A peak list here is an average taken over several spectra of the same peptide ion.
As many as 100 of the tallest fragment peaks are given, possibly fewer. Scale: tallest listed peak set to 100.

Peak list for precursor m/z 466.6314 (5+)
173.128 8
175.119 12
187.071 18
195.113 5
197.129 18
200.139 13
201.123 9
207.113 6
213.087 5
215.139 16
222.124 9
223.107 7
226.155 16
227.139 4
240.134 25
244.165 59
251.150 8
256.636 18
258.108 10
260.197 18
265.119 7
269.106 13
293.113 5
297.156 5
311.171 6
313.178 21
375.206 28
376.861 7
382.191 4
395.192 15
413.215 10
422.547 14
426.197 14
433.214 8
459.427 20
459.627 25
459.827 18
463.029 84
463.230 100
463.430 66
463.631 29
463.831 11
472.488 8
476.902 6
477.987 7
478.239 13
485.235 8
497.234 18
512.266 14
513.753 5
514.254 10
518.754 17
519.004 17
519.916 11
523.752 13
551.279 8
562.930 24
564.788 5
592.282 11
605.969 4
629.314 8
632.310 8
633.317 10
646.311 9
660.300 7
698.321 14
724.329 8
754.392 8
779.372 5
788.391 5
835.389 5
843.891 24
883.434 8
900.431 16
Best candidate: EKGEAYKKPDHYEEIHMPK (prob. 99%)
Modified residues: none; Theoretical neutral mass: 2328.1209 Da; Share of listed intensity explained: 67%; Protein's organism: Escherichia coli
Interpreted peaks: precursor-NH3^5 463.230 | precursor-H2O^5 463.029 | precursor-NH3^5 M+1 463.430 | y2 244.165 | precursor-NH3^5 M+2 463.631 | y3 375.206 | b2-H2O 240.134 | b14-H2O^2 843.891 | y5^2 313.178 | internal GE 187.071 | y4^2 256.636 | b5-H2O 497.234 | b15-H2O^2 900.431 | y2-H2O 226.155 | y9^3 395.192 | y11^2 698.321 | y4 512.266 | b4-H2O 426.197 | internal HM 269.106 | internal KPDH 478.239 | y8^2 523.752 | y9^2 592.282 | precursor-NH3^5 M+3 463.831 | internal GEA 258.108 | b11-H2O^2 633.317 | y7-H2O^2 433.214 | y6 754.392 | y13^3 551.279 | internal IH 251.150 | y7 883.434 | y15^3 629.314 | b6-H2O 660.300 | internal YE-CO 265.119 | internal YE 293.113 | b13-H2O^2 779.372 | b3-H2O 297.156 | b10-H2O^2 564.788 | internal PD 213.087 | internal IHM 382.191 | y2-NH3 227.139

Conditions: Source organism: Escherichia coli. The fragmentation method was HCD.